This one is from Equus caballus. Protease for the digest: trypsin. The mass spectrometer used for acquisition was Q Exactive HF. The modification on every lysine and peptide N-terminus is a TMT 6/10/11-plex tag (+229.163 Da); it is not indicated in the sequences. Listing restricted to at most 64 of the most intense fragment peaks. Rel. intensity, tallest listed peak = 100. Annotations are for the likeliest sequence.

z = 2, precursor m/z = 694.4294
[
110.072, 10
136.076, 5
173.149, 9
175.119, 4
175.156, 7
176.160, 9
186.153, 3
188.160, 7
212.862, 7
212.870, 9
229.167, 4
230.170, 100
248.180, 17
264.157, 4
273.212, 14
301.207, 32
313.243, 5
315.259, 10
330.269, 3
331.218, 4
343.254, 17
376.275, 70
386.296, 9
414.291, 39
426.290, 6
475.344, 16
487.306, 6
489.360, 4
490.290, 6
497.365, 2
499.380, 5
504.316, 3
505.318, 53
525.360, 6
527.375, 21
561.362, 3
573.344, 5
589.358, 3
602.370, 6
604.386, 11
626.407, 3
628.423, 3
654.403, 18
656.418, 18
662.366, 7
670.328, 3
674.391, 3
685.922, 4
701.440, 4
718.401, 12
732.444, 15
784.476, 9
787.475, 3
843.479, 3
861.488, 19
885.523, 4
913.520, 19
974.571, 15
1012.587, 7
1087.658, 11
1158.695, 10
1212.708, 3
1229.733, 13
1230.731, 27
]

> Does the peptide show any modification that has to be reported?
No, none.

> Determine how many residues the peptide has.
Peptide length = 8 residues.

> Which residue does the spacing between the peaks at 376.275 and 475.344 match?
The distance between the peaks is 99.069, which fits the residue mass of valine (V), 99.068.

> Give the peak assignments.
230.170: whole tag, 273.212: a1, 301.207: b1, 376.275: y1, 386.296: a2, 414.291: b2, 475.344: y2, 499.380: a3, 527.375: b3, 604.386: y3, 628.423: a4, 656.418: b4, 685.922: parent-17^2, 732.444: y4, 784.476: b5, 843.479: y5-18, 861.488: y5, 885.523: a6, 913.520: b6, 974.571: y6, 1012.587: b7, 1087.658: y7

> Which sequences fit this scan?
ALIEQEVK
Assignment confidence: very strong, 99%
Other candidates: none found